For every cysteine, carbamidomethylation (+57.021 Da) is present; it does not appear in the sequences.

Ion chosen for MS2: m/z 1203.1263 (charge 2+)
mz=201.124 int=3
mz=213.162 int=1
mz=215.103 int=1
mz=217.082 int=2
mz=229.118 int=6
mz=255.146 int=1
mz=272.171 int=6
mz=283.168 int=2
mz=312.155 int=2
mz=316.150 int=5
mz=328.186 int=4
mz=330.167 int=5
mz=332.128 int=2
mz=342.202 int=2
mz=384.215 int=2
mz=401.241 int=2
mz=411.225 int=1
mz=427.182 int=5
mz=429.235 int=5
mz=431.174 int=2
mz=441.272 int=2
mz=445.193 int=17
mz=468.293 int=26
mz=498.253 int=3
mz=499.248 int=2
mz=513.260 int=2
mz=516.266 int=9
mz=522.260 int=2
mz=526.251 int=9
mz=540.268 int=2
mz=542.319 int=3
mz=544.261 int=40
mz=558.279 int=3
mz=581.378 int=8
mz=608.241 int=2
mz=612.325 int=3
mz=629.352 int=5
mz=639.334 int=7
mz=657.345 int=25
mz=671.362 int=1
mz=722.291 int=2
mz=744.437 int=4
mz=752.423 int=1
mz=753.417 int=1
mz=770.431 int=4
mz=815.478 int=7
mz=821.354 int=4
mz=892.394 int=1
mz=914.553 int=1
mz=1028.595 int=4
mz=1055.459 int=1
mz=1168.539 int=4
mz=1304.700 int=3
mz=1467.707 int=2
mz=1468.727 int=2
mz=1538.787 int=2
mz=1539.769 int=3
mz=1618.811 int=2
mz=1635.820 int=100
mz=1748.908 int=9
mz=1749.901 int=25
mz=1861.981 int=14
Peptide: DLTDVIIPAM[+31.9898]FENVAYIPVPR
Match confidence: 90%
Lower-ranked matches: -
Modifications: dioxidation on M10; Elemental formula: C110H173N25O33S; Bonds covered: 14 of 20; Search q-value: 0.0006; Neutral mass: 2404.238 Da; Order not shown by the fragments: D1-L2, P8-M10, F11-E12, P18-V19, P20-R21
Assigned peaks: a2 = 201.124, internal VI = 213.162, internal DV = 215.103, internal TD = 217.082, b2 = 229.118, y2-NH3 = 255.146, y2 = 272.171, b3-H2O = 312.155, internal TDV = 316.150, internal DVI = 328.186, b3 = 330.167, internal PAM[+31.9898] = 332.128, b4-H2O = 427.182, internal LTDV = 429.235, internal DVII = 441.272, b4 = 445.193, y4 = 468.293, a5 = 516.266, b5-H2O = 526.251, b5 = 544.261, y5 = 581.378, internal PAM[+31.9898]FE = 608.241, a6 = 629.352, b6-H2O = 639.334, b6 = 657.345, y6 = 744.437, b7-H2O = 752.423, b7 = 770.431, y7 = 815.478, y8 = 914.553, y9 = 1028.595, y11 = 1304.700, y14 = 1635.820, y15 = 1748.908, y16 = 1861.981

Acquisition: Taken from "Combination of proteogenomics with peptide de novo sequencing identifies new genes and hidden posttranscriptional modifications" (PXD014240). Species of origin: Sordaria macrospora. Sample conditions: strain: R19027 (wild type); genotype: wild type; genome: PRJNA391581; material: mycelium; time: 7 days; medium: BMM liquid medium; method: trypsin digestion, pH 8. Cleaved with trypsin.